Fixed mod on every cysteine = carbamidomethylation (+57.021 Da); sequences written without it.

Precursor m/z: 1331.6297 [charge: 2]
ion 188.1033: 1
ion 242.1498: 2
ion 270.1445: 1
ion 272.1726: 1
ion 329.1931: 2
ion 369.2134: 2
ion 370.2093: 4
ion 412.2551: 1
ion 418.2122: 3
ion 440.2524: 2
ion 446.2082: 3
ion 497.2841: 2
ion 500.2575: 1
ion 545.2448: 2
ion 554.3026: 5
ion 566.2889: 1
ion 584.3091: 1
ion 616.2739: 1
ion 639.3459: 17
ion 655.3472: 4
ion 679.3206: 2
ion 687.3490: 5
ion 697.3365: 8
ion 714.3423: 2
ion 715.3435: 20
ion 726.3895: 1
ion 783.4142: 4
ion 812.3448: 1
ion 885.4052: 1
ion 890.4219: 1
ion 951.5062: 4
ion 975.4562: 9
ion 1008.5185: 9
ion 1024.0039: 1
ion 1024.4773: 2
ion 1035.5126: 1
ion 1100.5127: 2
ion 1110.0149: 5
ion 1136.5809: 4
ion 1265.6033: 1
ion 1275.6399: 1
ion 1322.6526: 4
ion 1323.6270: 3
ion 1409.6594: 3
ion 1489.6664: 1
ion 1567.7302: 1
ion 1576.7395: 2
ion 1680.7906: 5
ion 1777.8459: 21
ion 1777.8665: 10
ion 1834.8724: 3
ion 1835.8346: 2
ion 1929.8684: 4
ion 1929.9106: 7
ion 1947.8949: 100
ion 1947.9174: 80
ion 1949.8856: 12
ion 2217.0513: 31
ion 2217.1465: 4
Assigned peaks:
272.1726 → y(2) +PR
329.1931 → y(3) +G
497.2841 → y(5) +PA
554.3026 → y(6) +G
655.3472 → y(7) +T
726.3895 → y(8) +A
783.4142 → y(9) +G
951.5062 → y(11) +PA
1008.5185 → y(12) +G
1136.5809 → y(13) +Q
1265.6033 → y(14) +E
1322.6526 → y(15) +G
1409.6594 → y(16) +S
1567.7302 → y(18) +GT
1680.7906 → y(19) +P(+15.99)
1777.8459 → y(20) +P
1834.8724 → y(21) +G
1947.9174 → y(22) +P(+15.99)
1024.0039 → y(23)++ +V
2217.0513 → y(25) +P(+15.99)G
446.2082 → b(5)
616.2739 → b(7) +P(+15.99)G
715.3435 → b(8) +V
885.4052 → b(10) +P(+15.99)G
1929.9106 → y(22)-H2O
1100.5127 → y(25)-NH3++
697.3365 → b(8)-H2O
418.2122 → a(5)
687.3490 → a(8)
270.1445 → int(P(+15.99)GV)
Candidate peptides: {"GLSGMP(+15.99)GVP(+15.99)GPP(+15.99)GTSGEQGPAGATGPAGPR": 0.75}

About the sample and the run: This sample is of Danio rerio origin. Conditions of this sample: material: regenerating mandible tissue. Digestion was done with trypsin. Note that the instrument was Q Exactive HF. The software merged each recognised isotope cluster into one peak at charge 1.